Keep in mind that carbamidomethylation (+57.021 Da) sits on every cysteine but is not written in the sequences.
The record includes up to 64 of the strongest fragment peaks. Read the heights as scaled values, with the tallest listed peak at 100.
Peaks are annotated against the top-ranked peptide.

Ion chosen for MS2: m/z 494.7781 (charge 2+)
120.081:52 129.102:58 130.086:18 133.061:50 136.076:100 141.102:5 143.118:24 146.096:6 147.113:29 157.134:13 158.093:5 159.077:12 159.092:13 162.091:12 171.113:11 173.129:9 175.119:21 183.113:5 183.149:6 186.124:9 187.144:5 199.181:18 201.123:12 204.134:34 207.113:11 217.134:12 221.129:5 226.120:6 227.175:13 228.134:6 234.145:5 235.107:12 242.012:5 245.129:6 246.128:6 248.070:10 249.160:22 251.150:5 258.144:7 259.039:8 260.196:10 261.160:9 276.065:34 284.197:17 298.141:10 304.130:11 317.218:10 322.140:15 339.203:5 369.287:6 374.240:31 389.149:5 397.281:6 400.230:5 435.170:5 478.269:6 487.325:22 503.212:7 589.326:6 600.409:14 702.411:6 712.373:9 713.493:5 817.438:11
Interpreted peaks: 147.113 (y1), 204.134 (y2), 317.218 (y3), 374.240 (y4), 487.325 (y5), 600.409 (y6), 713.493 (y7), 276.065 (b2), 389.149 (b3), 129.102 (y1-H2O), 130.086 (y1-NH3), 186.124 (y2-H2O), 248.070 (a2), 228.134 (internal GLG), 284.197 (internal ILG), 397.281 (internal IILG)
Leading candidate: DCIILGLGK
Conf.: 99%
Molecular formula: C43H77N11O13S
Monoisotopic mass: 987.5423 Da
Intensity explained: 33%
Cleavages seen: 7 of 8
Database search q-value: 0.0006
From protein: Transcriptional regulator MraZ (mraZ, Q73NF6)
Protein positions: 103-111
Taxon: Treponema denticola
Precursor neutral mass: 987.542 Da
Residues the ladder does not order: D1-C2

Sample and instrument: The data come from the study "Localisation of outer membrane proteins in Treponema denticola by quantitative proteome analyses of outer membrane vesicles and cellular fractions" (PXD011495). Biological source: Treponema denticola ATCC 35405. Sample conditions: strain: ATCC 35405. The peptides come from proteins digested with trypsin. Data were collected on Q Exactive.